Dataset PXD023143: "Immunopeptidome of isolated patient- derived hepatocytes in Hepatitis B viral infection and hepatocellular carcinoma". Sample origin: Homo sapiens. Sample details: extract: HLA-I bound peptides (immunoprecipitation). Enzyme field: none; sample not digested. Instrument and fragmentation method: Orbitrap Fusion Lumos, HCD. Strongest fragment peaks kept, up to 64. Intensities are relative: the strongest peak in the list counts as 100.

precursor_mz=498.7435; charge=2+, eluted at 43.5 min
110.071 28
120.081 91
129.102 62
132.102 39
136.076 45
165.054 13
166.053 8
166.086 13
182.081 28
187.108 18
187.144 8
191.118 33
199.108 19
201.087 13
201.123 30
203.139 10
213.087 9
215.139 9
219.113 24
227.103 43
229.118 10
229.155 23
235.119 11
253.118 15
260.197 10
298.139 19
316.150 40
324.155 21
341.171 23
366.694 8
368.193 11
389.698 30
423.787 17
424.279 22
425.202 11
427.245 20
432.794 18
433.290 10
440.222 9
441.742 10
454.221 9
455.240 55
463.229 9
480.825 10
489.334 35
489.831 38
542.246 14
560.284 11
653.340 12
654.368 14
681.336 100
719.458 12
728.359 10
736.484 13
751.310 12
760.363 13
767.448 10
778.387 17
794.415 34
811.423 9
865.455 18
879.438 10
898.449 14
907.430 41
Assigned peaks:
316.150 y3 +PEA
542.246 y5 +PE
219.113 b2 +FA
455.240 b4 +VH
681.336 b6 +PE
341.171 b6^2+
778.387 b7 +P
389.698 b7^2+
907.430 b8 +E
454.221 b8^2+
201.087 y2-H2O
298.139 y3-H2O
191.118 a2
427.245 a4
653.340 a6
879.438 a8
199.108 PE-CO internal
227.103 PE internal
235.119 HP internal
324.155 PEP internal
463.229 VHPE internal
110.071 imm H
120.081 imm F
Suggested sequence: FAVHPEPEA
Match probability: 99%
Calculated mass: 995.4712 Da | Intensity explained: 49% | Bonds covered: 5 of 8 | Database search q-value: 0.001 | Protein: p21-activated protein kinase-interacting protein 1 (PAK1IP1, Q9NWT1) | Position in protein: 15-23 | Species: Homo sapiens | Measured neutral mass: 995.472 Da | Order not shown by the fragments: F1-A2, V3-H4, P5-E6